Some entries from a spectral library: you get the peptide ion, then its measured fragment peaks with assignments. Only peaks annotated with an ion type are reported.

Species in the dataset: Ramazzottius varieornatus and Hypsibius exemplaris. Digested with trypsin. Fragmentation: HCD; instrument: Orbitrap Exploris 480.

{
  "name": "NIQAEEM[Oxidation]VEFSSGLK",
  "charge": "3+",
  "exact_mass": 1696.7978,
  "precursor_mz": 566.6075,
  "mz": [172.108,200.104,200.139,201.122,228.135,229.118,242.151,260.198,277.086,317.218,329.146,345.177,356.193,388.116,404.252,406.128,427.232,477.162,491.282,556.274,638.350,668.284,685.315,726.844,727.340,727.839,749.376,767.394,815.323,832.350,866.464,949.495,1013.501,1078.547],
  "i": [69,63,999,36,204,58,40,72,108,82,66,45,79,90,145,52,112,57,301,90,505,40,123,54,57,68,156,555,63,94,274,63,43,52],
  "annotation": ["QA-CO internal","QA internal","a2","VE-CO internal","b2","VE internal","IQ internal","y2","EM[Oxidation] internal","y3","QAE internal","SSGL internal","b3","EEM[Oxidation]-H2O internal","y4","EEM[Oxidation] internal","b4","AEEM[Oxidation] internal","y5","b5","y6","b6-NH3","b6","y13-H2O^2","y13-NH3^2","y13-NH3^2 M+1","y7-H2O","y7","b7-NH3","b7","y8","y9-CH4SO","y9","y10-CH4SO"]
}
Conf.: 99%

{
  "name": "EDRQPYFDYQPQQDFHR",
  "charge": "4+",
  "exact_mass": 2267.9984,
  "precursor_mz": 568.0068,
  "mz": [175.119,198.124,226.118,235.107,251.102,256.117,263.102,265.122,279.098,292.129,304.643,305.136,312.177,313.649,383.167,395.180,400.193,401.179,407.189,426.167,459.245,464.225,469.207,501.243,511.226,519.255,519.745,526.231,529.237,574.273,667.303,702.327,740.834,753.335,771.343,789.349,813.370,830.388,908.421,910.426,927.442,936.426,1033.435,1038.473,1051.448,1055.493],
  "i": [146,24,82,46,191,53,163,51,66,139,43,35,72,76,61,42,59,79,24,75,137,442,36,56,539,102,173,46,473,102,34,181,55,42,110,180,44,125,42,75,999,25,60,41,121,51],
  "annotation": ["y1","QP-CO internal","QP internal","FD-CO internal","DY-CO internal","b4-H2O^2","FD internal","b4^2","DY internal","YQ internal","b5-H2O^2","b5-NH3^2","y2","b5^2","b3-H2O","b6^2","DRQ internal","b3","y6-NH3^2","YFD internal","y3","y7^2","PQQD internal","a4","b4-H2O","y8-H2O^2","y8-NH3^2","b8^2","b4","y4","y10^2","y5","y11^2","PQQDFH internal","b6-H2O","b6","y6-NH3","y6","a7","y7-NH3","y7","b7","b8-H2O","y8-NH3","b8","y8"]
}
Conf.: 99%